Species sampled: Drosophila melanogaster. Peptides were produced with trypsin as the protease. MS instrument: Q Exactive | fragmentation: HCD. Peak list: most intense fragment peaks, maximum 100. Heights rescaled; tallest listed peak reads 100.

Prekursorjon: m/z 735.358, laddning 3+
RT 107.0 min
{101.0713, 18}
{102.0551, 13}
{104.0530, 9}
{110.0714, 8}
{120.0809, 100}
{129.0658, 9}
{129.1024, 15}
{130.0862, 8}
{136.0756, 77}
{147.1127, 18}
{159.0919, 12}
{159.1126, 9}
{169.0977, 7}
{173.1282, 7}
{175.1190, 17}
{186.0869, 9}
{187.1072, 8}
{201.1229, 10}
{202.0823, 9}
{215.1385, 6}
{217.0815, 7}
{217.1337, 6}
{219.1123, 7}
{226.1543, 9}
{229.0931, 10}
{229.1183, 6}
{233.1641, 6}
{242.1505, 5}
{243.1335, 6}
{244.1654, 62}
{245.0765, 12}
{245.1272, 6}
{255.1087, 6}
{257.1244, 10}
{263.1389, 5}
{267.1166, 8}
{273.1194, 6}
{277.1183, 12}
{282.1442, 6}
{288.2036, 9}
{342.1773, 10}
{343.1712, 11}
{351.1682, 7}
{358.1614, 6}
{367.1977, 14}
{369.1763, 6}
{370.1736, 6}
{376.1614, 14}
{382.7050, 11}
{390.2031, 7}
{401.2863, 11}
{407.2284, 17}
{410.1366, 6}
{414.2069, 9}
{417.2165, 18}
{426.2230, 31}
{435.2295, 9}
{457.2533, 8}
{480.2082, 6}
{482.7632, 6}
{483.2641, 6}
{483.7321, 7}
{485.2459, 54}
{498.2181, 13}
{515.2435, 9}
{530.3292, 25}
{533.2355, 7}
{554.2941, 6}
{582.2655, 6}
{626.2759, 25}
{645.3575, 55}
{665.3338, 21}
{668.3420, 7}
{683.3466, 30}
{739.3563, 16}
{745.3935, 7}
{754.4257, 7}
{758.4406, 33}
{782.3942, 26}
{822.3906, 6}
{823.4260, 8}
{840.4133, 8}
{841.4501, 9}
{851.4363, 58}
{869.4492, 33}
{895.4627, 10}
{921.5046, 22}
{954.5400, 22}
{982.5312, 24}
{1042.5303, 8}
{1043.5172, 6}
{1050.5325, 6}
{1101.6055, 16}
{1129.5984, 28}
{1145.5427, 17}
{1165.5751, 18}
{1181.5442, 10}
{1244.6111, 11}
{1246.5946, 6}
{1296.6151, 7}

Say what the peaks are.
y1+ (175.1190), y2+ (288.2036), y3+ (401.2863), y4+ (530.3292), y5+ (645.3575), y6+ (758.4406), y7+ (921.5046), y9+ (1165.5751), y10+ (1296.6151), b2+ (129.0658), b3+ (257.1244), b5+ (533.2355), b7+ (745.3935), a2+ (101.0713), int(IDE) (358.1614), int(FEI) (390.2031), int(YMD) (410.1366), imm. E (102.0551), imm. M (104.0530), imm. F (120.0809), imm. Y (136.0756)

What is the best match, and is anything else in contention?
AGQFEIVYMDEYIDELLR [confident]

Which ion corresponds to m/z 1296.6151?
The peak at m/z 1296.6151 is assigned to y10+, which represents the last 10 residues (MDEYIDELLR), charge 1+.

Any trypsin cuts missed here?
It has none.